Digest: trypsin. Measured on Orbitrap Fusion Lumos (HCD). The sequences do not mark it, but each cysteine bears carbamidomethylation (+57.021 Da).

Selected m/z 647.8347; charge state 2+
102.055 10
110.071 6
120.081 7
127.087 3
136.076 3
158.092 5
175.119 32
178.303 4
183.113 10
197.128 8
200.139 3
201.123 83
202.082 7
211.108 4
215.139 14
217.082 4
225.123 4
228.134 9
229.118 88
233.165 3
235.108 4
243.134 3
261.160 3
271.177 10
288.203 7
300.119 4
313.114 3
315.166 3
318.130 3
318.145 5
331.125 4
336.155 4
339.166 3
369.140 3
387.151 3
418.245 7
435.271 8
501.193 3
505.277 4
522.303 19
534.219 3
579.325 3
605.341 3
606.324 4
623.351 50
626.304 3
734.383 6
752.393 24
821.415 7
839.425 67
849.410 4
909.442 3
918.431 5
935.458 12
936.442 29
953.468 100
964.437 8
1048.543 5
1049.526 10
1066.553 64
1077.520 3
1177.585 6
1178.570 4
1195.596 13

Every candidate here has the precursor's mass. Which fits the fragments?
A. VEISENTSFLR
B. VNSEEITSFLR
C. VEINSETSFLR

C, VEINSETSFLR.

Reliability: very high
Annotation:
- E immonium, 102.055
- F immonium, 120.081
- y1-17, 158.092
- y1, 175.119
- IN-28 internal, 200.139
- a2, 201.123
- NS internal, 202.082
- b2-18, 211.108
- EI-28 internal, 215.139
- SE internal, 217.082
- EI-18 internal, 225.123
- IN internal, 228.134
- b2, 229.118
- FL-28 internal, 233.165
- SF internal, 235.108
- EI internal, 243.134
- FL internal, 261.160
- y2-17, 271.177
- y2, 288.203
- SET-18 internal, 300.119
- NSE-18 internal, 313.114
- INS internal, 315.166
- SET internal, 318.130
- TSF-18 internal, 318.145
- NSE internal, 331.125
- TSF internal, 336.155
- y3-17, 418.245
- y3, 435.271
- y4-17, 505.277
- y4, 522.303
- y5-18, 605.341
- y5-17, 606.324
- y5, 623.351
- y6-18, 734.383
- y6, 752.393
- y7-18, 821.415
- y7, 839.425
- y8-18, 935.458
- y8-17, 936.442
- y8, 953.468
- y9-18, 1048.543
- y9-17, 1049.526
- y9, 1066.553
- y10-18, 1177.585
- y10-17, 1178.570
- y10, 1195.596